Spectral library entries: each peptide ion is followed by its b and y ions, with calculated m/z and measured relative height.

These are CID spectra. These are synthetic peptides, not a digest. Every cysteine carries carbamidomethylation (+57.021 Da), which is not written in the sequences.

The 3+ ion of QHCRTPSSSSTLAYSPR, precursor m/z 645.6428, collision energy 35
266.125[0.9] (b2)
272.172[14.3] (y2)
297.156[1.3] (y5(2+))
342.156[3.0] (b5(2+))
353.698[3.8] (y6(2+))
359.204[25.7] (y3)
390.682[3.7] (b6(2+))
404.222[3.6] (y7(2+))
426.155[2.9] (b3)
434.198[1.6] (b7(2+))
447.738[2.5] (y8(2+))
477.714[4.4] (b8(2+))
491.254[1.4] (y9(2+))
521.230[2.5] (b9(2+))
522.267[82.6] (y4)
534.770[2.0] (y10(2+))
564.746[9.4] (b10(2+))
578.286[4.1] (y11(2+))
582.257[14.6] (b4)
593.304[100.0] (y5)
615.270[13.0] (b11(2+))
626.812[60.5] (y12(2+))
671.812[14.7] (b12(2+))
677.336[2.0] (y13(2+))
683.304[1.4] (b5)
706.388[39.4] (y6)
707.331[38.3] (b13(2+))
755.386[7.2] (y14(2+))
780.357[26.7] (b6)
788.862[16.8] (b14(2+))
807.436[25.0] (y7)
832.378[6.1] (b15(2+))
835.402[51.2] (y15(2+))
867.389[6.2] (b7)
880.905[2.9] (b16(2+))
894.468[18.9] (y8)
954.421[1.6] (b8)
981.500[8.4] (y9)
1041.453[0.5] (b9)
1068.532[4.5] (y10)
1155.564[1.0] (y11)
1252.617[0.8] (y12)

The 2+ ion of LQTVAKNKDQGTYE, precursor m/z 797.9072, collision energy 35
242.150[15.4] (b2)
311.124[18.5] (y2)
343.198[19.0] (b3)
378.224[0.3] (b7(2+))
412.171[2.3] (y3)
420.690[0.4] (y7(2+))
442.266[7.4] (b4)
442.272[7.4] (b8(2+))
469.193[5.1] (y4)
513.303[11.1] (b5)
541.759[4.2] (y9(2+))
563.814[6.7] (b10(2+))
577.278[13.5] (y10(2+))
592.325[2.3] (b11(2+))
597.251[48.6] (y5)
626.812[11.6] (y11(2+))
641.398[10.0] (b6)
642.849[18.0] (b12(2+))
677.336[74.5] (y12(2+))
712.278[13.1] (y6)
724.381[50.5] (b13(2+))
741.365[8.5] (y13(2+))
755.441[19.8] (b7)
840.373[26.2] (y7)
883.536[26.0] (b8)
954.416[73.1] (y8)
998.563[100.0] (b9)
1082.511[54.2] (y9)
1126.621[36.6] (b10)
1153.548[78.0] (y10)
1183.643[9.9] (b11)
1252.617[27.6] (y11)
1284.691[10.0] (b12)
1353.664[42.0] (y12)
1447.754[0.4] (b13)

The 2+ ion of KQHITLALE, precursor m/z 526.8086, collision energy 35
148.060[0.5] (y1)
254.156[0.1] (b4(2+))
257.161[1.3] (b2)
261.145[14.7] (y2)
304.679[0.2] (b5(2+))
332.182[3.6] (y3)
394.220[4.2] (b3)
396.740[27.0] (b7(2+))
445.266[5.1] (y4)
453.282[100.0] (b8(2+))
462.761[1.4] (y8(2+))
507.304[12.8] (b4)
546.313[7.4] (y5)
608.352[5.9] (b5)
659.397[3.1] (y6)
721.436[12.9] (b6)
792.473[32.6] (b7)
796.456[4.7] (y7)
905.557[15.3] (b8)
924.515[1.3] (y8)

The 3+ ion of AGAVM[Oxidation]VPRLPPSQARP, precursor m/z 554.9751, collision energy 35
200.103[4.5] (b3)
272.172[1.2] (y2)
299.171[4.5] (b4)
328.180[1.2] (y6(2+))
343.209[1.2] (y3)
376.706[16.2] (y7(2+))
399.718[2.5] (b8(2+))
433.248[1.4] (y8(2+))
446.207[5.5] (b5)
456.260[10.2] (b9(2+))
471.267[0.7] (y4)
504.787[10.9] (b10(2+))
511.299[11.4] (y9(2+))
545.275[11.7] (b6)
558.299[0.1] (y5)
559.825[4.6] (y10(2+))
609.359[25.6] (y11(2+))
642.328[1.2] (b7)
655.352[13.6] (y6)
660.858[2.4] (b13(2+))
682.877[100.0] (y12(2+))
696.377[1.7] (b14(2+))
732.411[29.0] (y13(2+))
752.405[10.5] (y7)
767.930[21.5] (y14(2+))
774.427[4.6] (b15(2+))
796.440[12.9] (y15(2+))
798.429[1.0] (b8)
865.489[2.4] (y8)
911.513[6.2] (b9)
1008.566[0.1] (b10)
1105.619[0.2] (b11)

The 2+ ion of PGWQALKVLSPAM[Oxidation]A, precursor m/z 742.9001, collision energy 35
237.090[11.0] (y2)
308.127[3.9] (y3)
341.161[15.4] (b3)
391.221[0.9] (b7(2+))
405.180[48.5] (y4)
469.219[11.6] (b4)
473.276[0.7] (y9(2+))
492.212[63.6] (y5)
497.298[13.4] (b9(2+))
540.257[59.2] (b5)
589.340[4.0] (b11(2+))
605.296[12.3] (y6)
624.859[7.9] (b12(2+))
653.341[68.1] (b6)
665.863[9.5] (y12(2+))
694.374[5.6] (y13(2+))
698.376[98.5] (b13(2+))
704.365[14.9] (y7)
781.436[15.7] (b7)
832.460[18.4] (y8)
880.504[15.5] (b8)
945.544[15.1] (y9)
993.588[100.0] (b9)
1016.581[12.9] (y10)
1080.620[72.3] (b10)
1144.639[6.1] (y11)
1177.673[1.9] (b11)
1248.710[9.2] (b12)
1330.719[0.7] (y12)
1387.740[0.6] (y13)
1395.745[0.1] (b13)

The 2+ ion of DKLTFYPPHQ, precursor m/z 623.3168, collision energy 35
244.129[9.9] (b2)
284.135[8.5] (y2)
303.168[0.2] (b5(2+))
321.156[1.5] (y5(2+))
357.213[10.6] (b3)
381.188[5.1] (y3)
394.690[0.4] (y6(2+))
433.226[0.6] (b7(2+))
445.214[0.6] (y7(2+))
458.261[8.4] (b4)
478.241[100.0] (y4)
550.282[16.8] (b9(2+))
565.803[9.6] (y9(2+))
605.329[23.9] (b5)
641.304[26.0] (y5)
768.393[59.2] (b6)
788.373[19.6] (y6)
865.445[2.8] (b7)
889.420[42.4] (y7)
962.498[1.4] (b8)
1002.504[27.4] (y8)
1099.557[9.9] (b9)
1130.599[0.1] (y9)

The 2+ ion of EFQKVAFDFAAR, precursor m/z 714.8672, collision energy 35
246.156[1.2] (y2)
277.118[1.0] (b2)
317.193[2.0] (y3)
352.192[0.4] (b6(2+))
399.201[0.5] (y7(2+))
405.177[5.3] (b3)
464.262[35.6] (y4)
483.240[0.3] (b8(2+))
512.782[8.0] (y9(2+))
533.272[6.1] (b4)
576.812[5.7] (y10(2+))
579.289[12.0] (y5)
592.293[0.4] (b10(2+))
632.340[18.6] (b5)
650.346[9.8] (y11(2+))
703.377[6.2] (b6)
726.357[25.0] (y6)
797.394[100.0] (y7)
850.446[3.5] (b7)
896.462[66.7] (y8)
965.473[14.9] (b8)
1024.557[24.4] (y9)
1112.541[0.9] (b9)
1152.616[3.3] (y10)
1183.578[1.7] (b10)
1254.615[2.5] (b11)
1299.684[0.2] (y11)